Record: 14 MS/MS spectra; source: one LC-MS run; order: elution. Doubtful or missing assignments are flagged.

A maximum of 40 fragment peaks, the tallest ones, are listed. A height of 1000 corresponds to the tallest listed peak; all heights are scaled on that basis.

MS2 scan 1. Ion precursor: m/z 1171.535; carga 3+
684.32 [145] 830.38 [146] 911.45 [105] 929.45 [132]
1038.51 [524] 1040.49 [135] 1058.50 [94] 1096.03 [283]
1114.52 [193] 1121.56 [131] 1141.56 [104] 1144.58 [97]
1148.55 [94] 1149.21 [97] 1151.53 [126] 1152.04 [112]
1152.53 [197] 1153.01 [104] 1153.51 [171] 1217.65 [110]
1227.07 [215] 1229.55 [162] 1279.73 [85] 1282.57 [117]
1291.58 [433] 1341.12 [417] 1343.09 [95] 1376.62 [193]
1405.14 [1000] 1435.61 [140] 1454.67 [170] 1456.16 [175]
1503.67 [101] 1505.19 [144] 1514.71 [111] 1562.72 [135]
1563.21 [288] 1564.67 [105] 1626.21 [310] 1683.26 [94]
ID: ASDIDTVGAVEMMDPDHVIATLDEGGHLDMDLK isolated at M+2
Probability correct: 90%
Bond coverage: 14 of 32 | Measured neutral mass: 3511.583 Da (M+2 peak)
Fragment assignments: 684.32 b7-H2O | 830.38 b9 | 911.45 b10-H2O | 929.45 b10 | 1038.51 y19^2 | 1040.49 b11-H2O | 1058.50 b11 | 1096.03 y20^2 | 1114.52 y10 | 1141.56 b22^2 | 1152.53 y21-H2O^2 | 1153.01 y21-NH3^2 | 1153.51 y21-NH3^2+i | 1227.07 y22^2 | 1229.55 y11 | 1282.57 y23-H2O^2 | 1291.58 y23^2 | 1341.12 y24^2 | 1376.62 y25^2 | 1405.14 y26^2 | 1435.61 b14 | 1454.67 y27^2 | 1505.19 y28^2 | 1514.71 y14 | 1562.72 y29^2 | 1563.21 y29^2+i | 1626.21 b31^2

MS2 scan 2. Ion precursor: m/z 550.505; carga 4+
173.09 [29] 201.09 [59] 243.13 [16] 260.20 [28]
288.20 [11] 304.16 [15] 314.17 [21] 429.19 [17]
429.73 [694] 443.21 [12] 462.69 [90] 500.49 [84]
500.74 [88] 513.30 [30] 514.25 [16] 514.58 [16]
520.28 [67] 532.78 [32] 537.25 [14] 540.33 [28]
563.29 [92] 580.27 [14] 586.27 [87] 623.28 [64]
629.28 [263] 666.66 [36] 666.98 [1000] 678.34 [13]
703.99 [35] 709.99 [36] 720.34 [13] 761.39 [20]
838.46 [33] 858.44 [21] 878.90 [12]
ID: AQ[+0.9840]IEESTSDYDREKLQ[+0.9840]ER
Probability correct: 85%
Bond coverage: 7 of 17 | Measured neutral mass: 2197.991 Da
Fragment assignments: 173.09 a2 | 201.09 b2 | 243.13 int Q[+0.9840]I | 304.16 y2 | 314.17 b3 | 443.21 b4 | 500.49 y16^4 | 500.74 y16^4+i | 514.25 y12^3 | 514.58 y12^3+i | 586.27 y14^3 | 629.28 y15^3 | 666.98 y16^3 | 709.99 y17^3 | 720.34 y11^2 | 878.90 y14^2

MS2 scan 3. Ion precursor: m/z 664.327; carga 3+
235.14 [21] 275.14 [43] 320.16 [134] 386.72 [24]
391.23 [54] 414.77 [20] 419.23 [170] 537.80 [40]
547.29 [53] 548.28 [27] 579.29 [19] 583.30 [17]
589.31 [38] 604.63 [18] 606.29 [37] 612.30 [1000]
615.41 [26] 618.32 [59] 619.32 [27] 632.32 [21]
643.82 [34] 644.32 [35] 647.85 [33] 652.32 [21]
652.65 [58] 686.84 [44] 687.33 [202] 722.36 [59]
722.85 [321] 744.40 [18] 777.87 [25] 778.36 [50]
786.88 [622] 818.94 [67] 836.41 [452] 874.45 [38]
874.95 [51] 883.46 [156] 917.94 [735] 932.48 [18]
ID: GVYVQASETSTGVAHDIQ[+0.9840]K
Probability correct: 75%
Measured neutral mass: 1989.959 Da
Fragment assignments: 320.16 b3 | 391.23 a4 | 419.23 b4 | 547.29 b5 | 579.29 y11^2 | 612.30 y17^3 | 618.32 b6 | 643.82 y12^2 | 644.32 y12^2+i | 687.33 y13^2 | 722.85 y14^2 | 777.87 y15-H2O^2 | 778.36 y15-NH3^2 | 786.88 y15^2 | 836.41 y16^2 | 917.94 y17^2

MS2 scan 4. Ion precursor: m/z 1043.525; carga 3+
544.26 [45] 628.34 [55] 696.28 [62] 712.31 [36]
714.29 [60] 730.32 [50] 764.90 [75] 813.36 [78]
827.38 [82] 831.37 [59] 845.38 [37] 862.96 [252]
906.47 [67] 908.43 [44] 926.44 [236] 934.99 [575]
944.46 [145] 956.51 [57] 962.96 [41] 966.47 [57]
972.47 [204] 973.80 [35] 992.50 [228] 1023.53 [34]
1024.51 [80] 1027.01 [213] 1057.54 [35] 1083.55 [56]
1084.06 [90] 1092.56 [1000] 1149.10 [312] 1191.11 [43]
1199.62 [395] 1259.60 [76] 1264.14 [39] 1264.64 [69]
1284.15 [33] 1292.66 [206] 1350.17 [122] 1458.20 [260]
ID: LVSEDGETIISDGSPVTQETLSQISEHKK isolated at M+1
Probability correct: 99%
Bond coverage: 15 of 28 | Measured neutral mass: 3127.553 Da (M+1 peak)
Fragment assignments: 544.26 b5 | 628.34 y5 | 712.31 b7-H2O | 730.32 b7 | 764.90 y13^2 | 813.36 b8-H2O | 831.37 b8 | 862.96 y15^2 | 906.47 y16^2 | 926.44 b9-H2O | 934.99 y17^2 | 944.46 b9 | 956.51 y8 | 972.47 y27^3 | 992.50 y18^2 | 1027.01 y19-H2O^2 | 1057.54 b10 | 1083.55 y20-H2O^2 | 1084.06 y20-H2O^2+i | 1092.56 y20^2 | 1149.10 y21^2 | 1191.11 y22-NH3^2 | 1199.62 y22^2 | 1259.60 b12 | 1264.14 y23^2 | 1264.64 y23^2+i | 1284.15 y24-NH3^2 | 1292.66 y24^2 | 1350.17 y25^2 | 1458.20 y27^2

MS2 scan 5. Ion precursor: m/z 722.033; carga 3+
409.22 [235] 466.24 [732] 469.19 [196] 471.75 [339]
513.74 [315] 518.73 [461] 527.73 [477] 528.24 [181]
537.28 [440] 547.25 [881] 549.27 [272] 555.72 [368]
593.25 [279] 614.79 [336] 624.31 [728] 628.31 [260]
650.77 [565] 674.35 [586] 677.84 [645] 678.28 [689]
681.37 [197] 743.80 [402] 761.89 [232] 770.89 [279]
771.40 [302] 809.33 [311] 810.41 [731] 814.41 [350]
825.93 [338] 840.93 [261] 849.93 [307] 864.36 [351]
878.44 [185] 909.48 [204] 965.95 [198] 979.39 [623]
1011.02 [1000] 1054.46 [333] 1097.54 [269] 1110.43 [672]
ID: QKIDN[+0.9840]LGEAGDLVSVSAGYAR
Probability correct: 50%
Other candidates: Q[+0.9840]KIDNLGEAGDLVSVSAGYAR 30%
The fragments leave the site open.
Measured neutral mass: 2163.077 Da
Fragment assignments (top candidate): 409.22 y3 | 466.24 y4 | 537.28 y5 | 624.31 y6 | 628.31 b12^2 | 677.84 b13^2 | 761.89 b15-H2O^2 | 770.89 b15^2 | 771.40 b15^2+i | 810.41 y8 | 814.41 b16^2 | 840.93 b17-H2O^2 | 849.93 b17^2 | 878.44 b18^2 | 909.48 y9

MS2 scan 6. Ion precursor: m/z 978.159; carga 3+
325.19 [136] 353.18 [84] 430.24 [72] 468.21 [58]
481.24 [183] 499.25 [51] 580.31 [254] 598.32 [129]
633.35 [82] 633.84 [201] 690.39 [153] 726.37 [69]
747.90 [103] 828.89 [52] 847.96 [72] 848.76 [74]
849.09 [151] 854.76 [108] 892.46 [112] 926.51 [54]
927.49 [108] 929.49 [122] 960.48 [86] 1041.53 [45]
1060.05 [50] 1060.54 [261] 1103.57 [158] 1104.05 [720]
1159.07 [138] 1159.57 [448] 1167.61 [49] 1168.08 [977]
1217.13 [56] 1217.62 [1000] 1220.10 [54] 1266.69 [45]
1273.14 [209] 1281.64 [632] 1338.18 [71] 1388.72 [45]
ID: EGAIQVQSFDYTVDLPKNPQ[+0.9840]TGLPTGR
Probability correct: 75%
Other candidates: EGAIQVQSFDYTVDLPKN[+0.9840]PQTGLPTGR 20%
The fragments leave the site open.
Measured neutral mass: 2931.455 Da
Fragment assignments (top candidate): 353.18 b4-H2O | 430.24 y4 | 481.24 b5-H2O | 499.25 b5 | 580.31 b6-H2O | 598.32 b6 | 633.84 y12^2 | 690.39 y13^2 | 726.37 b7 | 747.90 y14^2 | 847.96 y16^2 | 892.46 y24^3 | 927.49 y9 | 929.49 y17^2 | 960.48 b9 | 1041.53 y10 | 1060.54 y19^2 | 1104.05 y20^2 | 1159.07 y21-H2O^2 | 1159.57 y21-NH3^2 | 1168.08 y21^2 | 1217.62 y22^2 | 1266.69 y12 | 1273.14 y23-NH3^2 | 1281.64 y23^2 | 1338.18 y24^2

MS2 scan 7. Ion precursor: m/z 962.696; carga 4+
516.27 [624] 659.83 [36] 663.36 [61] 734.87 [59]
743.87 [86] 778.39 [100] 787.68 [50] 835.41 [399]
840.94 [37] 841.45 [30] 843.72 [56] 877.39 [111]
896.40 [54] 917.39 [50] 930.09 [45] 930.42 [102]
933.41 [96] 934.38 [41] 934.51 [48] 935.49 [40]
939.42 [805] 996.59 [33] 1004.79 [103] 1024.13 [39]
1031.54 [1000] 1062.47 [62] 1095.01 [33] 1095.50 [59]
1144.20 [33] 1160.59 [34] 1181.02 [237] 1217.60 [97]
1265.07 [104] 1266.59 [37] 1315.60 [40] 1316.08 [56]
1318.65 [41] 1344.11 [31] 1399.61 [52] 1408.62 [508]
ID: DTAEGETGHAFGHFDFLKEVGDPATGEPVGDTSTNLK isolated at M+1
Probability correct: 90%
Bond coverage: 10 of 36 | Measured neutral mass: 3846.755 Da (M+1 peak)
Fragment assignments: 516.27 y10^2 | 659.83 y13^2 | 663.36 y6 | 734.87 y15-H2O^2 | 743.87 y15^2 | 778.39 y7 | 787.68 b22^3 | 835.41 y8 | 843.72 b24^3 | 877.39 b25^3 | 896.40 b26^3 | 939.42 b27^3 | 1004.79 b29^3 | 1031.54 y10 | 1095.01 b20^2 | 1095.50 b20^2+i | 1144.20 y33^3 | 1160.59 y11 | 1181.02 b22^2 | 1217.60 y12 | 1265.07 b24^2 | 1315.60 b25^2 | 1318.65 y13 | 1344.11 b26^2 | 1399.61 b27-H2O^2 | 1408.62 b27^2

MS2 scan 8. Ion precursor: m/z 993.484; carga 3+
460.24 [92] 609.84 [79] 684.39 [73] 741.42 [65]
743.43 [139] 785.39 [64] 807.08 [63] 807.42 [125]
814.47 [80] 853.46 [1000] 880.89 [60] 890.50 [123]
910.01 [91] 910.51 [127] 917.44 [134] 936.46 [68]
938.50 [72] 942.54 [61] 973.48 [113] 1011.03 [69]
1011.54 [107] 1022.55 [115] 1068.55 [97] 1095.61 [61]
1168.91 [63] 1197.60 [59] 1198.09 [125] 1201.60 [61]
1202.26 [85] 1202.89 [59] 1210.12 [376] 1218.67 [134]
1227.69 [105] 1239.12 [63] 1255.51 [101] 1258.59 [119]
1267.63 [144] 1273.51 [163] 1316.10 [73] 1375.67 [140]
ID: Q[+0.9840]VSEDPWDSDIPSRFPVGSFLDGVVTK
Probability correct: 85%
Bond coverage: 9 of 26 | Measured neutral mass: 2977.430 Da
Fragment assignments: 609.84 y12^2 | 853.46 y16^2 | 880.89 b15^2 | 910.01 y17^2 | 910.51 y17^2+i | 917.44 y25^3 | 1011.03 y19^2 | 1011.54 y19^2+i | 1022.55 y10 | 1068.55 y20^2 | 1201.60 y22-NH3^2 | 1210.12 y22^2 | 1218.67 y12 | 1255.51 b11-H2O | 1267.63 y23^2 | 1273.51 b11 | 1375.67 y25^2

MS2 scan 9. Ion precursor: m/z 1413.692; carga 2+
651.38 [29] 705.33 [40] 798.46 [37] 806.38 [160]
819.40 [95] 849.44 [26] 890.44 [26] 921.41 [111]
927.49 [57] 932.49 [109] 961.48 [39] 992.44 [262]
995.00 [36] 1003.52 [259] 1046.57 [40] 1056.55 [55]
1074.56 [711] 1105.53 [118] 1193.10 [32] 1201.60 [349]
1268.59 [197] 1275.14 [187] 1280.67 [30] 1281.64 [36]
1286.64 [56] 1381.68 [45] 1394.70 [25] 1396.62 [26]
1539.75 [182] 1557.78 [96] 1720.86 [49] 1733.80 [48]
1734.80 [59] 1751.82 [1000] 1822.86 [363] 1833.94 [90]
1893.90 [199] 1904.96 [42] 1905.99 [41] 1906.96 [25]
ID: FEFPQGILAAPDGTIYIADTGNDMIR isolated at M+1
Probability correct: 99%
Bond coverage: 14 of 25 | Measured neutral mass: 2825.369 Da (M+1 peak)
Fragment assignments: 705.33 y6 | 806.38 y7 | 819.40 b7 | 921.41 y8 | 932.49 b8 | 992.44 y9 | 995.00 y19-H2O^2 | 1003.52 b9 | 1046.57 a10 | 1056.55 b10-H2O | 1074.56 b10 | 1105.53 y10 | 1193.10 y23-NH3^2 | 1201.60 y23^2 | 1268.59 y11 | 1275.14 y24^2 | 1286.64 b12 | 1381.68 y12 | 1539.75 y14 | 1557.78 b15 | 1720.86 b16 | 1733.80 y16-H2O | 1734.80 y16-NH3 | 1751.82 y16 | 1822.86 y17 | 1833.94 b17 | 1893.90 y18 | 1904.96 b18

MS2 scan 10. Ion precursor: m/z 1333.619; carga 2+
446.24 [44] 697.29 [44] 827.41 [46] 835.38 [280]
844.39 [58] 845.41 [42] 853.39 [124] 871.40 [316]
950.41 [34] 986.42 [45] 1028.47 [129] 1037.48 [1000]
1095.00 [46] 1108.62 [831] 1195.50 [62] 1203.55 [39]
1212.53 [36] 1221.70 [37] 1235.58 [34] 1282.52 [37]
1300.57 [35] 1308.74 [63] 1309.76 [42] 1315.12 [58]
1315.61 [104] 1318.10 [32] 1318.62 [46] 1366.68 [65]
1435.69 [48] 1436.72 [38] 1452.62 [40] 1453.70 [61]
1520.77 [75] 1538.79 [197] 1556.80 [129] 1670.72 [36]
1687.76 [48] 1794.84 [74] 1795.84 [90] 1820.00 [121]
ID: ISYLDSIGEAFGLSPEDYFDDRR isolated at M+1
Probability correct: 90%
Bond coverage: 8 of 22 | Measured neutral mass: 2665.223 Da (M+1 peak)
Fragment assignments: 446.24 y3 | 835.38 y14-H2O^2 | 844.39 y14^2 | 853.39 y6-H2O | 871.40 y6 | 986.42 y7 | 1028.47 y18-H2O^2 | 1037.48 y18^2 | 1095.00 y19^2 | 1195.50 y9-NH3 | 1212.53 y9 | 1235.58 b12-H2O | 1282.52 y10-NH3 | 1366.68 b13 | 1435.69 b14-H2O | 1452.62 y12-NH3 | 1453.70 b14 | 1670.72 y14-NH3 | 1687.76 y14 | 1794.84 b17 | 1795.84 b17+i

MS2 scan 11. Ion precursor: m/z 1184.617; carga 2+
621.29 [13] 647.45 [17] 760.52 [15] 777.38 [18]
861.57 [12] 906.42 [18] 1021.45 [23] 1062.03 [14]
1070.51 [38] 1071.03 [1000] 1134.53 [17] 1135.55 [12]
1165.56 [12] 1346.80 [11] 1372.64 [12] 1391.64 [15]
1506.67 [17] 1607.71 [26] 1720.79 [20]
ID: LIPPLIITDEQIDEGVECLEK isolated at M+1
Probability correct: 99%
Bond coverage: 10 of 20 | Measured neutral mass: 2367.219 Da (M+1 peak)
Fragment assignments: 621.29 y5 | 647.45 b6 | 760.52 b7 | 777.38 y7 | 861.57 b8 | 906.42 y8 | 1021.45 y9 | 1062.03 y19-H2O^2 | 1071.03 y19^2 | 1134.53 y10 | 1346.80 b12 | 1391.64 y12 | 1506.67 y13 | 1607.71 y14 | 1720.79 y15

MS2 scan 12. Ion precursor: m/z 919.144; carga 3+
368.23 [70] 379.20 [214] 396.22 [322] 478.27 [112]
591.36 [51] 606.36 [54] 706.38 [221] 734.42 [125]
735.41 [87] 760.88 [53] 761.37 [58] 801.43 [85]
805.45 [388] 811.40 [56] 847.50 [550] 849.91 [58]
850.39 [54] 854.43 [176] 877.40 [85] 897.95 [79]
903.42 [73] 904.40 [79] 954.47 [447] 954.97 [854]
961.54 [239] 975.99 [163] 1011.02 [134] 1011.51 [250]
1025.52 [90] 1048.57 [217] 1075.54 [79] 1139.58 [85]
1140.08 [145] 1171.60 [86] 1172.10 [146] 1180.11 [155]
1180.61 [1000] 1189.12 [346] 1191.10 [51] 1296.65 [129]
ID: ANPIPIQIPIGSEDN[+0.9840]FSGVVDLVTMK
Probability correct: 75%
Measured neutral mass: 2754.410 Da
Fragment assignments: 368.23 a4 | 379.20 y3 | 396.22 b4 | 478.27 y4 | 591.36 y5 | 606.36 b6 | 706.38 y6 | 734.42 b7 | 805.45 y7 | 847.50 b8 | 849.91 y16^2 | 954.97 y18^2 | 961.54 y9 | 1011.51 y19^2 | 1048.57 y10 | 1075.54 y20^2 | 1171.60 y22-H2O^2 | 1172.10 y22-NH3^2 | 1180.61 y22^2

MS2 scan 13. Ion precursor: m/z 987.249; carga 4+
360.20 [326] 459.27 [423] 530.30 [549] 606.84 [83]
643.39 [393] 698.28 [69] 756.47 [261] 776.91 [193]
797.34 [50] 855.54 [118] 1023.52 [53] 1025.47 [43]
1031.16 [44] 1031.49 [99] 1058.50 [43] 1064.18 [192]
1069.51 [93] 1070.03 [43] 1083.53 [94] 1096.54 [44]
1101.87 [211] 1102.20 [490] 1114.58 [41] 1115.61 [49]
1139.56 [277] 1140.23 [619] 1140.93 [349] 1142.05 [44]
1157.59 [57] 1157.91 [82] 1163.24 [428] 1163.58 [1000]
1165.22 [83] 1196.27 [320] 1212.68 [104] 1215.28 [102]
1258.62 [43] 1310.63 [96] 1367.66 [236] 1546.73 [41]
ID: LLEAIPEKEVEDFHSAEDLLDPQ[+0.9840]NPMEVLLAVGQR
Probability correct: 65%
Other candidates: LLEAIPEKEVEDFHSAEDLLDPQN[+0.9840]PMEVLLAVGQR 20%
The fragments leave the site open.
Measured neutral mass: 3944.967 Da
Fragment assignments (top candidate): 360.20 y3 | 459.27 y4 | 530.30 y5 | 606.84 y11^2 | 643.39 y6 | 698.28 int PQ[+0.9840]NPME | 756.47 y7 | 776.91 y14^2 | 855.54 y8 | 1031.16 b27^3 | 1064.18 b28^3 | 1083.53 b19^2 | 1096.54 y20-NH3^2 | 1101.87 b29^3 | 1102.20 b29^3+i | 1139.56 b30^3 | 1163.24 b31^3 | 1163.58 b31^3+i | 1196.27 b32^3 | 1212.68 y11 | 1215.28 b33^3 | 1310.63 b23^2 | 1367.66 b24^2

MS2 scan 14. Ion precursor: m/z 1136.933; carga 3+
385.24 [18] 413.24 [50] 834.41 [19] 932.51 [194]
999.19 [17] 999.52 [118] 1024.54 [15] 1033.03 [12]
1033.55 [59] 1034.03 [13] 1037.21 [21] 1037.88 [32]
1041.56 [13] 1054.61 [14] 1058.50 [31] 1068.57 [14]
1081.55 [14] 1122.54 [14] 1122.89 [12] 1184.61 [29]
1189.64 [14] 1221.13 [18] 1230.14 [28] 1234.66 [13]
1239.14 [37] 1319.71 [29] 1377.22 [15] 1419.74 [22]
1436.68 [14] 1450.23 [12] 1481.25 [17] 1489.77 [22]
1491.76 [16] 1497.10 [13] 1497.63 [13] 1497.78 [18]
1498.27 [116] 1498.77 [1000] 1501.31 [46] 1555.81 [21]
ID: ADLIPFN[+0.9840]GLVYAESLKGSIGDLTTPPYDIISK
Probability correct: 75%
Measured neutral mass: 3407.777 Da
Fragment assignments: 385.24 a4 | 413.24 b4 | 932.51 y8 | 1033.55 y9 | 1037.21 y29^3 | 1041.56 b10 | 1081.55 b21^2 | 1184.61 y22^2 | 1230.14 b24-H2O^2 | 1239.14 b24^2 | 1419.74 y13 | 1450.23 y27^2 | 1489.77 y28-H2O^2 | 1498.77 y28^2

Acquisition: The proteins had been digested by trypsin. Fragmentation was carried out by CID, with LTQ Orbitrap Velos as the instrument.